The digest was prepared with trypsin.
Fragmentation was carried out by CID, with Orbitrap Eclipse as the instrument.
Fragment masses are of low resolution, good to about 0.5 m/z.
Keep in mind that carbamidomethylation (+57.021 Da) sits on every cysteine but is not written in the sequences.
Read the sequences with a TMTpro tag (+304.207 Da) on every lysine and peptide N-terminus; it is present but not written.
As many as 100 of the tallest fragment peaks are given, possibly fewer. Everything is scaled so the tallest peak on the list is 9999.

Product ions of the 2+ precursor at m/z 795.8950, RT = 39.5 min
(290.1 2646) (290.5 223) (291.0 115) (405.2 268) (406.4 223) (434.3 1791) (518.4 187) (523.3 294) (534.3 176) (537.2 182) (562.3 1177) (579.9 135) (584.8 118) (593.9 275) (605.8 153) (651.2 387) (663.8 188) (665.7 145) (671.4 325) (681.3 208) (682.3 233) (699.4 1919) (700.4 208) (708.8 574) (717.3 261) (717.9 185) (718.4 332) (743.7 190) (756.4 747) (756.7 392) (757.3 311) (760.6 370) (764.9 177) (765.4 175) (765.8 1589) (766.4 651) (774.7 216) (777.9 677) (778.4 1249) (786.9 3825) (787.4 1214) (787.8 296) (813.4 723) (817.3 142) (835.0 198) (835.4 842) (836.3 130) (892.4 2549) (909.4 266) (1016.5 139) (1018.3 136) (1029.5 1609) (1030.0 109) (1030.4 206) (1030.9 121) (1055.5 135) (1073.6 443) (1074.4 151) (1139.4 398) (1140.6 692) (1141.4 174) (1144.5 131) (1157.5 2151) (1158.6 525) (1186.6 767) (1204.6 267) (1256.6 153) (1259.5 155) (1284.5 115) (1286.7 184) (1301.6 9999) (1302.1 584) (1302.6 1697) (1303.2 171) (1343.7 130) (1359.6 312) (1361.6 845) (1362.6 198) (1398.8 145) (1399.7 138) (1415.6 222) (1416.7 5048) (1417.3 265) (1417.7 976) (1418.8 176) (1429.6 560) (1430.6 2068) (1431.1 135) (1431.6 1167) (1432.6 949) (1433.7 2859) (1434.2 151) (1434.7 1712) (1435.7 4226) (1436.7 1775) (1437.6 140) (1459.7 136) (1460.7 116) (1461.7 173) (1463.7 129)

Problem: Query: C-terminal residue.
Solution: Arginine (R)

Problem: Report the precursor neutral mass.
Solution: It comes to 1589.775 Da, via (m/z − 1.00728) × 2.

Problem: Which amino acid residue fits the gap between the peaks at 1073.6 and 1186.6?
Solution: The observed gap, 113.0, agrees with the residue mass of leucine or isoleucine (L/I), 113.1.

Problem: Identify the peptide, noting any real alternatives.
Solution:
1. EQHGGPYLDDR, 0.99

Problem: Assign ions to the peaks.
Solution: 1301.6 [b(9)], 1416.7 [b(10)], 786.9 [parent-H2O++], 290.1 [y(2)], 892.4 [y(8)], 1157.5 [y(10)], 699.4 [b(3)], 434.3 [b(1)], 1029.5 [y(9)], 778.4 [y(6)], 562.3 [b(2)], 835.4 [y(7)], 1186.6 [b(8)], 756.4 [b(4)], 813.4 [b(5)], 1140.6 [y(10)-NH3], 1158.6 [y(10) 13C], 1073.6 [b(7)], 1139.4 [y(10)-H2O], 671.4 [a(3)], 593.9 [b(8)++], 405.2 [y(3)], 682.3 [b(3)-NH3], 700.4 [b(3) 13C], 1141.4 [y(10)-NH3 13C], 1074.4 [b(7) 13C], 836.3 [y(7) 13C]

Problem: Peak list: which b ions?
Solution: b1, b2, b3, b4, b5, b7, b8, b9 and b10.

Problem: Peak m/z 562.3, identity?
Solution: m/z 562.3 is assigned as b(2), that is, the first 2 residues (EQ), charge 1+.

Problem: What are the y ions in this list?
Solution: y2, y3, y6, y7, y8, y9 and y10.